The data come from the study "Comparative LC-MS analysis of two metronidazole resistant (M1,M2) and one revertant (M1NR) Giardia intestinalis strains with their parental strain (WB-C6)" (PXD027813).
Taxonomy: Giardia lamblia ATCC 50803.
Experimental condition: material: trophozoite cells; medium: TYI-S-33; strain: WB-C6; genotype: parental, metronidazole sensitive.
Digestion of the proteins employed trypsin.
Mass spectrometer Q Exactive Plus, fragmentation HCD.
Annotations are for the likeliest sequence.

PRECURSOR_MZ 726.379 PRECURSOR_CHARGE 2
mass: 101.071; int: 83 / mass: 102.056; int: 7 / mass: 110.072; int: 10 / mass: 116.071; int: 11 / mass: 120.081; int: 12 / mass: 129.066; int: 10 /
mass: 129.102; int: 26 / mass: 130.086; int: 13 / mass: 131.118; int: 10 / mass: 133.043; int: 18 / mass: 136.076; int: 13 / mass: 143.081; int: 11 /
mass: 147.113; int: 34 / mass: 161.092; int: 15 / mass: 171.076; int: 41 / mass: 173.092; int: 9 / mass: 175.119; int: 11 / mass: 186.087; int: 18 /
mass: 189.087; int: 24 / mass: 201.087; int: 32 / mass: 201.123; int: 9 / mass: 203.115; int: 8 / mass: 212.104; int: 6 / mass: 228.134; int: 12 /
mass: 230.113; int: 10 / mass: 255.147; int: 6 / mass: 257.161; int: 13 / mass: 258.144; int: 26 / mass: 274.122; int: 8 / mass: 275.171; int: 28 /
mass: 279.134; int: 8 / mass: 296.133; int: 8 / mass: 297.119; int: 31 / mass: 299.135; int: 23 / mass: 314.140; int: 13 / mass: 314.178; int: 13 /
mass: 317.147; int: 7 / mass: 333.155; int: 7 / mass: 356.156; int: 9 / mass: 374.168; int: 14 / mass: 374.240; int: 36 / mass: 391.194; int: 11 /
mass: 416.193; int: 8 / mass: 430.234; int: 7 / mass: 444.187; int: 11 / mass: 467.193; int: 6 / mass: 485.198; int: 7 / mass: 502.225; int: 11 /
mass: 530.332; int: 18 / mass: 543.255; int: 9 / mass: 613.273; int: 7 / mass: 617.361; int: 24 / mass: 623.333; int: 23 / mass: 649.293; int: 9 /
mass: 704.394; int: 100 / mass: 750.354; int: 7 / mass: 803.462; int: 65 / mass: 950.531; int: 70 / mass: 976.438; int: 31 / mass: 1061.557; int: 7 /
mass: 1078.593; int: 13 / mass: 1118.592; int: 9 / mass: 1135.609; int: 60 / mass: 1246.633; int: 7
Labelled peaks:
  147.113 y1 +K
  275.171 y2 +Q
  374.240 y3 +V
  530.332 y5 +GV
  617.361 y6 +S
  704.394 y7 +S
  803.462 y8 +V
  950.531 y9 +F
  1078.593 y10 +Q
  1135.609 y11 +G
  189.087 b2 +ST
  317.147 b3 +Q
  374.168 b4 +G
  502.225 b5 +Q
  649.293 b6 +F
  129.102 y1-H2O
  130.086 y1-NH3
  257.161 y2-H2O
  258.144 y2-NH3
  1061.557 y10-NH3
  1118.592 y11-NH3
  1246.633 y12-NH3
  623.333 y12-H2O(2+)
  171.076 b2-H2O
  299.135 b3-H2O
  356.156 b4-H2O
  485.198 b5-NH3
  161.092 a2
  186.087 internal-QG
  212.104 internal-TQ-H2O
  228.134 internal-VQ
  230.113 internal-TQ
  333.155 internal-GQF
  101.071 imm(Q)
  120.081 imm(F)
Candidate peptides:
1) STQGQFVSSGVVQK: high, 99%
Modifications: none | Monoisotopic mass: 1450.7416 Da | Matched intensity: 72% | Taxon: Giardia intestinalis | Residues whose order the peaks leave open: S1-T2, G10-V11